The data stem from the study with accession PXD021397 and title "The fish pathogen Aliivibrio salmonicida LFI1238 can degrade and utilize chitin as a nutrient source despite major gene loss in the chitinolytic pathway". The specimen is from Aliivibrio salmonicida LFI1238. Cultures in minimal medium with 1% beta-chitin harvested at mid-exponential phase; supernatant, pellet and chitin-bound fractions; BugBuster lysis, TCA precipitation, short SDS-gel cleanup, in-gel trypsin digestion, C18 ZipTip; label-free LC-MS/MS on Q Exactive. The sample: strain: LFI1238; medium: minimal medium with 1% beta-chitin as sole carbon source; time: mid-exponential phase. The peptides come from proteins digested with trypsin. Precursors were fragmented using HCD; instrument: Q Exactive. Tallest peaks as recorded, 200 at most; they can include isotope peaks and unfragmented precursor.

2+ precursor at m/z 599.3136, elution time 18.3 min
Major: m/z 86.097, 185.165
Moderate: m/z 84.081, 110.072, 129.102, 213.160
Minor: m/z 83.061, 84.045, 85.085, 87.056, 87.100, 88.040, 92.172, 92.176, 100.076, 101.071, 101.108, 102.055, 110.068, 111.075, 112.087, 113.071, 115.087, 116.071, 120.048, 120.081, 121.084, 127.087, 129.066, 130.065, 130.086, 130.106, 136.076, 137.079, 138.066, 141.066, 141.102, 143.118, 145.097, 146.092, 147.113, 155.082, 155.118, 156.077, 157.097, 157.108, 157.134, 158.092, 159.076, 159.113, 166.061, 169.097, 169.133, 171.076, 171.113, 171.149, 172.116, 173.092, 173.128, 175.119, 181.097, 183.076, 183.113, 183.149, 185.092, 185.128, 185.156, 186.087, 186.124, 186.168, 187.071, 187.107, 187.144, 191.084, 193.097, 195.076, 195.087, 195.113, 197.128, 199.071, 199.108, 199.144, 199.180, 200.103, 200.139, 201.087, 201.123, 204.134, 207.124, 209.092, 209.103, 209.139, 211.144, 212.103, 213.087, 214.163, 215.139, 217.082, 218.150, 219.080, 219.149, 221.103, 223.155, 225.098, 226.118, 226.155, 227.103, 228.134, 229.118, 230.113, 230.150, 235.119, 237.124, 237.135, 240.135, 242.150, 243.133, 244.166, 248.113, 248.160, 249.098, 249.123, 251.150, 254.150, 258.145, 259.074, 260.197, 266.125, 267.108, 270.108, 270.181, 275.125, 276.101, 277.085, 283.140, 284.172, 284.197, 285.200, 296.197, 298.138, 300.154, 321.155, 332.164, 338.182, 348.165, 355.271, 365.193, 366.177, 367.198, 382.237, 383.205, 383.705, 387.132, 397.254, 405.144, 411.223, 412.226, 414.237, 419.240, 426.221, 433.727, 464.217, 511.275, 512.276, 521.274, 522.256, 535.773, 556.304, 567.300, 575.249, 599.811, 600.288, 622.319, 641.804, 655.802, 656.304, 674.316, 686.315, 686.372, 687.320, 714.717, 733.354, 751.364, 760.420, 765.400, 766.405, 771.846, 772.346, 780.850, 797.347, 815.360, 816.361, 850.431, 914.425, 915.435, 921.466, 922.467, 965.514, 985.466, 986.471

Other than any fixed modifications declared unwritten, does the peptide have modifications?
Yes; oxidation on M6.

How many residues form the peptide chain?
The peptide is 10 residues long.

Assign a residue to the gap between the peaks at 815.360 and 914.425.
The match is valine (V): gap 99.065, residue mass 99.068.

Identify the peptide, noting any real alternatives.
IVAVEM[Oxidation]QYTK
Confidence in the match: high, 99%

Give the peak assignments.
- imm(E-H2O), 84.045
- imm(K-NH3), 84.081
- imm(K-NH3) M+1, 85.085
- imm(L/I), 86.097
- imm(L/I) M+1, 87.100
- imm(Q), 101.071
- imm(K), 101.108
- imm(E), 102.055
- y1-H2O, 129.102
- y1-NH3, 130.086
- y1-H2O M+1, 130.106
- imm(Y), 136.076
- imm(Y) M+1, 137.079
- internal-VA-CO, 143.118
- y1, 147.113
- internal-VA, 171.113
- internal-VA M+1, 172.116
- a2, 185.165
- a2 M+1, 186.168
- internal-VE-CO, 201.123
- b2, 213.160
- b2 M+1, 214.163
- internal-VE, 229.118
- y2-H2O, 230.150
- y2, 248.160
- internal-EM[Oxidation]-H2O, 259.074
- internal-VAV, 270.181
- internal-M[Oxidation]Q, 276.101
- internal-EM[Oxidation], 277.085
- b3, 284.197
- b3 M+1, 285.200
- internal-AVE, 300.154
- internal-EM[Oxidation]Q-H2O, 387.132
- internal-EM[Oxidation]Q, 405.144
- y3, 411.223
- y3 M+1, 412.226
- y4-H2O, 521.274
- y4-NH3, 522.256
- y5-CH4SO, 622.319
- y5, 686.315
- y5 M+1, 687.320
- y6-CH4SO, 751.364
- y6-H2O, 797.347
- y6, 815.360
- y6 M+1, 816.361
- y7-CH4SO, 850.431
- y7, 914.425
- y7 M+1, 915.435
- y8-CH4SO, 921.466
- y8-CH4SO M+1, 922.467
- y8, 985.466
- y8 M+1, 986.471

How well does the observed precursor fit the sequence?
By calculation the m/z is 599.3128, which means an error of +1.3 ppm.

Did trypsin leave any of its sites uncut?
Zero.

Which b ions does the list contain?
b2 and b3.

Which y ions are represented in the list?
y1, y2, y3, y5, y6, y7 and y8.